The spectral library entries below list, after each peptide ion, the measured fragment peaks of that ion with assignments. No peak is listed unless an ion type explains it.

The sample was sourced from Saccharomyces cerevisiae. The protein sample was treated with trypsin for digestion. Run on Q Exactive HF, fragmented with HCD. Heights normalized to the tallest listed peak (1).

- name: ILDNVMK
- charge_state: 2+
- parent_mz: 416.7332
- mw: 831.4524
129.10 0.657 y1-H2O; 130.09 0.342 y1-NH3; 147.11 0.726 y1; 199.18 0.937 a2; 227.18 0.208 b2;
278.15 0.747 y2; 329.15 0.550 internal-DNV; 343.16 0.453 internal-LDN; 442.23 0.240 internal-LDNV; 491.26 0.282 y4;
606.29 0.782 y5; 719.38 1.000 y6
Reliability: 99%

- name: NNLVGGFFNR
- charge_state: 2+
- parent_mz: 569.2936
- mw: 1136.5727
120.08 0.474 Imm-F; 175.12 0.165 y1; 200.14 0.061 internal-NL-CO; 201.10 0.072 a2; 212.07 0.275 b2-NH3;
228.13 0.112 internal-NL; 229.09 0.959 b2; 262.12 0.070 internal-FN; 314.18 0.050 a3; 325.15 0.132 b3-NH3;
342.18 0.488 b3; 436.23 0.051 y3; 640.32 0.117 y5; 680.32 0.056 y6-NH3; 697.34 1.000 y6;
796.41 0.682 y7; 909.50 0.199 y8
Reliability: 99%